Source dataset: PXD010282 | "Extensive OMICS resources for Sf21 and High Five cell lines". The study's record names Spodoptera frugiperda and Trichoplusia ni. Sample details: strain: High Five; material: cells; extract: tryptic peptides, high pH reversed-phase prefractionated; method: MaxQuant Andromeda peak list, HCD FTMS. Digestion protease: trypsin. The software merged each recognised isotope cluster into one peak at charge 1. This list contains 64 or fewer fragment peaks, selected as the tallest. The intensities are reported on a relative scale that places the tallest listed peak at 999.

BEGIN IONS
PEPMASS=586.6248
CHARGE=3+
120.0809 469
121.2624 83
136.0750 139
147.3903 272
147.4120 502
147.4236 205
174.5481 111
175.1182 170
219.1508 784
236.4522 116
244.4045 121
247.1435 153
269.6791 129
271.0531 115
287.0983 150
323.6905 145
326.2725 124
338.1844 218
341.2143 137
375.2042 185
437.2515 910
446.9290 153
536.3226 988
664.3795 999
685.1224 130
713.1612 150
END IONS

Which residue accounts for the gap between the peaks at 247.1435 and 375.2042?
Peak-to-peak difference 128.0607; matches glutamine (Q), residue mass 128.0586.

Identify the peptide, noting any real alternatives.
FVQQFGNDGTQVVYR
Assignment confidence: near certain

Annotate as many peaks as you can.
120.0809: F immonium
136.0750: Y immonium
175.1182: y1
219.1508: a2
247.1435: b2
287.0983: int. GND
338.1844: y2
375.2042: b3
437.2515: y3
536.3226: y4
664.3795: y5

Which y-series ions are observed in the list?
y1, y2, y3, y4 and y5.